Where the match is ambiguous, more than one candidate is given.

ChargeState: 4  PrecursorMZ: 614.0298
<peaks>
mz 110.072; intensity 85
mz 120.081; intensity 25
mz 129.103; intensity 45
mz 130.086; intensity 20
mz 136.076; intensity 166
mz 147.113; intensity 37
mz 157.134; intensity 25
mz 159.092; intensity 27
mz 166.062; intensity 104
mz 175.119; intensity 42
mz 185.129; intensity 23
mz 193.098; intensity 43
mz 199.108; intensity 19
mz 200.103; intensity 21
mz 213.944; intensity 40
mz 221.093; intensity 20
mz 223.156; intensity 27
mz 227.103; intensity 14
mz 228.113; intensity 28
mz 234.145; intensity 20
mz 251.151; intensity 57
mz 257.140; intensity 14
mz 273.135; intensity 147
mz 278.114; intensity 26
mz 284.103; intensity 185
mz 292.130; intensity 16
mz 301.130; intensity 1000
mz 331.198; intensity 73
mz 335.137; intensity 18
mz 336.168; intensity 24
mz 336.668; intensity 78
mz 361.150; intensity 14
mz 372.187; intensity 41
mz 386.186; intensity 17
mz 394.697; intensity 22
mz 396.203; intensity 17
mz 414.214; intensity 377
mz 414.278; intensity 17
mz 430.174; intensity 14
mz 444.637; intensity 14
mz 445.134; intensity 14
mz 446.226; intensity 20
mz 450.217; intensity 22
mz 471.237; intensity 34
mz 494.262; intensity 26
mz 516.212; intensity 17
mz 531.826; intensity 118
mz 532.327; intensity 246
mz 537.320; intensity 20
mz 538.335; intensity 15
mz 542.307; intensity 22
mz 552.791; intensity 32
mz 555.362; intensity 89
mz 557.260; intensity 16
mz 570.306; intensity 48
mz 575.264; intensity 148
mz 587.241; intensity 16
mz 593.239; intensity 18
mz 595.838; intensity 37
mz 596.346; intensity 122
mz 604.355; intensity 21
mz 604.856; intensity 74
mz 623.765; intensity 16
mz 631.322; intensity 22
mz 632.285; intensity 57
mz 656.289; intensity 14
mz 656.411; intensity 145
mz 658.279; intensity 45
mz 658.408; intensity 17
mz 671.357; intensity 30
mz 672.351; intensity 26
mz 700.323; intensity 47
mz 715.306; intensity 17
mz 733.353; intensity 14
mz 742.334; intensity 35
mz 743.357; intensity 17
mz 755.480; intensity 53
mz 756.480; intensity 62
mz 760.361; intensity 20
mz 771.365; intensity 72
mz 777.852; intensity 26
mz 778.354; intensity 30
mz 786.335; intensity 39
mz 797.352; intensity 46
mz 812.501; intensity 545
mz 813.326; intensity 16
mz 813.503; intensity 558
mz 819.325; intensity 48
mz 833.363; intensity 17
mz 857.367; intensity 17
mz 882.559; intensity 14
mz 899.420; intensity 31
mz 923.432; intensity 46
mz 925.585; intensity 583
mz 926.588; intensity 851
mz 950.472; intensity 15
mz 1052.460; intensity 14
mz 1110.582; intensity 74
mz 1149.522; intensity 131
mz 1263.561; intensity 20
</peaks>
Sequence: IAAHC[Carbamidomethyl]FAQAGYNPEYEHYPSK
Confidence: very high
Molecular formula: C111H153N29O33S
Theoretical neutral mass: 2452.0906 Da
Precursor error: -0.2 ppm
Explained intensity: 16%
Bonds covered: 15 of 20
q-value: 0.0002
Protein match: Phospholipase A2 (pla2g1b, A9C458)
Position in protein: 128-148
Species: Danio rerio
Neutral mass: 2452.090 Da
Stretches of unproven order: I1-A2, A3-F6, G10-Y11
Fragment annotation: H immonium = 110.072; F immonium = 120.081; y1-H2O+ = 129.103; y1-NH3+ = 130.086; Y immonium = 136.076; y1+ = 147.113; a2+ = 157.134; b2+ = 185.129; y2+ = 234.145; y3+ = 331.198; b7++ = 386.186; b8++ = 450.217; y4+ = 494.262; y9++ = 575.264; y10-NH3++ = 623.765; y5+ = 631.322; y10++ = 632.285; b6+ = 700.323; y12++ = 742.334; y6+ = 760.361; b7+ = 771.365; y13++ = 777.852; y13++ isotope = 778.354; y14-NH3++ = 833.363; b8+ = 899.420; y7+ = 923.432; y8+ = 1052.460; y9+ = 1149.522; y10+ = 1263.561

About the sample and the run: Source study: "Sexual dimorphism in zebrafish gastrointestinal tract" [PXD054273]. Sample source (organism): Danio rerio. Peptides were generated by digestion with trypsin. The instrument in this experiment was Q Exactive HF; ions were fragmented by HCD.